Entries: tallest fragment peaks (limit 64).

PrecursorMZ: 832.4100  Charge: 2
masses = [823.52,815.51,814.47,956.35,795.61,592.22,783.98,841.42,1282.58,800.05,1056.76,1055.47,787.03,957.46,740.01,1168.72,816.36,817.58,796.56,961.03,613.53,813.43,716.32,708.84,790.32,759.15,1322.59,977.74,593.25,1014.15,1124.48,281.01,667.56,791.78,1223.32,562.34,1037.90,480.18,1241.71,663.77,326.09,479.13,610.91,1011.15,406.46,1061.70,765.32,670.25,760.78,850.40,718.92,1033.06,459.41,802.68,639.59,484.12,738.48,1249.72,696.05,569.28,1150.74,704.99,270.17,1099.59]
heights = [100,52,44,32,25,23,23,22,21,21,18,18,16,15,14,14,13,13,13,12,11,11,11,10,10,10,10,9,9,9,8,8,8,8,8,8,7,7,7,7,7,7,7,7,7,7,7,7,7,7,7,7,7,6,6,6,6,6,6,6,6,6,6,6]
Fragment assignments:
mz,ion
406.46,y3 +VC(cam)K
569.28,y4 +Y
670.25,y5 +T
841.42,y7 +GN
956.35,y8 +D
1055.47,y9 +V
1168.72,y10 +L
1282.58,y11 +N
740.01,y13 2+ +PV
1150.74,y10-H2O
592.22,b6-NH3
1241.71,b12-NH3
593.25,b6-NH3 13C
957.46,y8 13C
Match: QGPVNLVDGNTYVC(cam)K
Estimated probability: 0.99
Mods: carbamidomethylation on C14; Cleavages seen: 9 of 14; From protein: Uncharacterized protein (KP509_14G019500, A0A8T2TCS2); Residues: 77-91; Measured neutral mass: 1662.805 Da

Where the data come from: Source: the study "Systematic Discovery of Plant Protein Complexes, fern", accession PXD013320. In terms of species, the sample is from Ceratopteris richardii. Recorded for this sample: run type: fraction series; material: frond extract; extract: native extract, size exclusion chromatography. Digestion: trypsin. Run on Orbitrap Fusion. MS2 resolution: low (0.5 m/z tolerance).